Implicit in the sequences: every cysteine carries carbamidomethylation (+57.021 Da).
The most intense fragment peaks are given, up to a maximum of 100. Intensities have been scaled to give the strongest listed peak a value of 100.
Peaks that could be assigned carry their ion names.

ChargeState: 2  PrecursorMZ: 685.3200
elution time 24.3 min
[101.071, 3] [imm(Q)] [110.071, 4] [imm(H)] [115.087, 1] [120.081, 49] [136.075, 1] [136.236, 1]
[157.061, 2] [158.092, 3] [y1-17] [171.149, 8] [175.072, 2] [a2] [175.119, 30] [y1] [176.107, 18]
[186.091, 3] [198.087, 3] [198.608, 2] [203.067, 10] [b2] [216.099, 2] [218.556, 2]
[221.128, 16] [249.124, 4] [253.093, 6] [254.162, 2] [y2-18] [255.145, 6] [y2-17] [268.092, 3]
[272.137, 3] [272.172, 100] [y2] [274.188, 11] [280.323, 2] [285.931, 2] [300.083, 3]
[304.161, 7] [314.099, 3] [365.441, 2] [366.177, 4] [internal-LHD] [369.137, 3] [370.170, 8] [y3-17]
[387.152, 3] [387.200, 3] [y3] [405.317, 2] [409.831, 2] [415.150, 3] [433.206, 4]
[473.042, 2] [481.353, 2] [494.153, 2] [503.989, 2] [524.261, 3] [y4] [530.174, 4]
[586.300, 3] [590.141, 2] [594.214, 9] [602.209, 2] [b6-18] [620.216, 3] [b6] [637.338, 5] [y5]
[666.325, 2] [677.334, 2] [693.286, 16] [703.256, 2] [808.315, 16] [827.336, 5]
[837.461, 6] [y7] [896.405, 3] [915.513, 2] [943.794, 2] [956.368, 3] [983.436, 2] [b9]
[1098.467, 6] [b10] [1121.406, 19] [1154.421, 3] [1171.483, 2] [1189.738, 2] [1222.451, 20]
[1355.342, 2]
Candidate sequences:
1. SDSDQSLLHDPR (98%)
Mods: none
Chemical formula: C55H88N18O23
Precursor mass error: -1.1 ppm
Intensity explained: 40%
Bond coverage: 8 of 11
Measured neutral mass: 1368.625 Da
Order not fixed by the main ion series: S1-D2, S3-Q5

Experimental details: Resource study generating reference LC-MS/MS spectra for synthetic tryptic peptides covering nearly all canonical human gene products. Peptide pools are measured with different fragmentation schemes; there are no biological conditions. Recorded for this sample: run type: standard. How were the ions fragmented? By HCD. The peptides are synthetic standards.